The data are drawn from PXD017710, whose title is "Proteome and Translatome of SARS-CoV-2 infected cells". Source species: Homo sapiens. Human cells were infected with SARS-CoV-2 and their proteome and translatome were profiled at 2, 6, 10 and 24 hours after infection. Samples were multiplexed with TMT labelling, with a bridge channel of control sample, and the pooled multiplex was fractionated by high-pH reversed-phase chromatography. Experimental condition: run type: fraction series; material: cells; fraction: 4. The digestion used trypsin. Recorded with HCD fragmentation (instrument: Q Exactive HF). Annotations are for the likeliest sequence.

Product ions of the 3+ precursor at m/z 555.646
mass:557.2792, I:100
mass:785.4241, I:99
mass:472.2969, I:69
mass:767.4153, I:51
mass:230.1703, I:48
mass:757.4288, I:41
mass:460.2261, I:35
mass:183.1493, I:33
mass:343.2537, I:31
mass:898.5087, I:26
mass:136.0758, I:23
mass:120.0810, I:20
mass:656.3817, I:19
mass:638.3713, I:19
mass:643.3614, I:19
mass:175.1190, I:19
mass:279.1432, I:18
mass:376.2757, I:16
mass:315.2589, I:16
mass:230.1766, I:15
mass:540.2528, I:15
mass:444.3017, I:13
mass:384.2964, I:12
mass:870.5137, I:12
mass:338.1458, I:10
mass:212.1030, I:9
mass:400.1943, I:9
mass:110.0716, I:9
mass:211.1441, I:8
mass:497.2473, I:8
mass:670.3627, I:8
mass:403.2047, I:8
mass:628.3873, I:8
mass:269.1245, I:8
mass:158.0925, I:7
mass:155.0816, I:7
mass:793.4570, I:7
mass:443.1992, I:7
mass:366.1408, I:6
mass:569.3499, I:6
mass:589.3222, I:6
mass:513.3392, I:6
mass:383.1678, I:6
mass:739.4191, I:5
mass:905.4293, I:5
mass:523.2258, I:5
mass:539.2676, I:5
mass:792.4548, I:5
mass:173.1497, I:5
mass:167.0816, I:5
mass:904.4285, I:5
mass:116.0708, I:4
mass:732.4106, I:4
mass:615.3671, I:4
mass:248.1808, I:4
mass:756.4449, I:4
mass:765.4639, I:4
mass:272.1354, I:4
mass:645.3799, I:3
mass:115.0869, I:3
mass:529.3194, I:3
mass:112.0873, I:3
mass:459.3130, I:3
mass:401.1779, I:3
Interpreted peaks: y1 +R 175.12; y4 +GGN 403.20; y5 +G 460.23; y6 +P 557.28; y6++ 279.14; y7 +L 670.36; y8 +P 767.42; b1 +(+229.16)-I 343.25; b2 +E 472.30; b3 +P 569.35; b4 +S 656.38; b5 +E 785.42; b6 +L 898.51; y1-NH3 158.09; y2-NH3 272.14; y5-NH3 443.20; y6-NH3 540.25; b4-H2O 638.37; a1 315.26; a2 444.30; a4 628.39; a5 757.43; a6 870.51; internal PG 155.08; internal LP-CO 183.15; internal LP 211.14; internal PGG 212.10; internal PGGG 269.12; internal PGGGN 383.17; imm. R-NH3 112.09; whole tag 230.17
Assignment: (+229.16)-IEPSELPLPGGGNR (confidence 99%)
Modifications: a TMT 6/10/11-plex tag on the N-terminus
Molecular formula: C70[13C]4H122N19[15N]O23
Calculated mass: 1663.9096 Da
Intensity explained: 75%
Cleavages seen: 11 of 13
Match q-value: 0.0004
Measured neutral mass: 1663.916 Da